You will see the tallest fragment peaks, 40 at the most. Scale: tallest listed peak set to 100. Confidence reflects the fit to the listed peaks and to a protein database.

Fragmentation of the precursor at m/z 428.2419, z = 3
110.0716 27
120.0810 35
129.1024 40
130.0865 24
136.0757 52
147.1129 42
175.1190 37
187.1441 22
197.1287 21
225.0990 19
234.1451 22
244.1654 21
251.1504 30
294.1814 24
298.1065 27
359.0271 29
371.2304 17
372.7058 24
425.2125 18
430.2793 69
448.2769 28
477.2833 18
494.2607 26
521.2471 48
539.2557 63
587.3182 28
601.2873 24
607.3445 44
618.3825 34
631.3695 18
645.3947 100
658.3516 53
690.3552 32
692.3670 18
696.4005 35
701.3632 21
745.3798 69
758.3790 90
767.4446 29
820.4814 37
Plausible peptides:
  HSVTGGVGSIQLK	90%
Modifications: none | Elemental formula: C55H95N17O18 | Explained intensity: 28% | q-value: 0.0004 | Source protein: Uncharacterized protein (PPAR00522_LOCUS6499, A0A7S0URW2) | Position in protein: 39-51 | Observed mass: 1281.704 Da
Fragment ions:
* 645.3947 = y6
* 539.2557 = b6
* 521.2471 = b6-H2O
* 147.1129 = y1
* 129.1024 = y1-H2O
* 110.0716 = imm. H
* 130.0865 = y1-NH3
* 225.0990 = b2
* 425.2125 = b4
* 371.2304 = y3-NH3

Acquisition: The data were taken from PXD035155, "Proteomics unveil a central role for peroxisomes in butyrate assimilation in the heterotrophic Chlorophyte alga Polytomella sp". Derived from Polytomella sp. SAG 198.80. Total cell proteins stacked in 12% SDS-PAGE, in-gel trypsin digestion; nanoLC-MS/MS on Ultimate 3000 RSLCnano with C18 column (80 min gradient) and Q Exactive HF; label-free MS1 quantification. Conditions of this sample: strain: SAG 198.80; material: cells; medium: HBP medium with butyrate (1 gC/L); time: exponential growth phase. Proteins were proteolysed with trypsin. MS/MS acquired on Q Exactive HF.